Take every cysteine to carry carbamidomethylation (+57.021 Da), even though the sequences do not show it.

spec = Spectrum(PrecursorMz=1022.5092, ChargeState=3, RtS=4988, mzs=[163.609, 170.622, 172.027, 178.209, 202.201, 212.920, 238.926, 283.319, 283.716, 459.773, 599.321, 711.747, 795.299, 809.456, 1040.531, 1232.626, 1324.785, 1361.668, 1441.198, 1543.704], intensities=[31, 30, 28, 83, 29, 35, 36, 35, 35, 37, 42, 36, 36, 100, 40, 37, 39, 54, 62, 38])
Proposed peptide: GKTISEVLDMSIEEATEFFEPISSIHR
Reliability: 60%
Next best: none close
Labelled peaks: y5 599.321, y7 809.456, y10 1232.626, y11 1361.668

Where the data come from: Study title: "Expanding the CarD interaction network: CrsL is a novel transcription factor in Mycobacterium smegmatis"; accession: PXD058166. organism=Mycolicibacterium smegmatis. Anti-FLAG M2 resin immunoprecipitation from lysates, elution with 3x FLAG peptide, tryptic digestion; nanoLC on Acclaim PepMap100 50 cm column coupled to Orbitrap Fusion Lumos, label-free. Sample details: material: cells; genotype: CarD-FLAG; treatment: anhydrotetracycline induction; dose: 1 ng/mL anhydrotetracycline; time: exponential phase (6 h); medium: Middlebrook 7H9 with 0.2% glycerol and 0.05% Tween 80; extract: anti-FLAG immunoprecipitation eluate. The enzyme used for digestion was trypsin. Peptides were fragmented with HCD and the spectra were recorded on Orbitrap Fusion Lumos.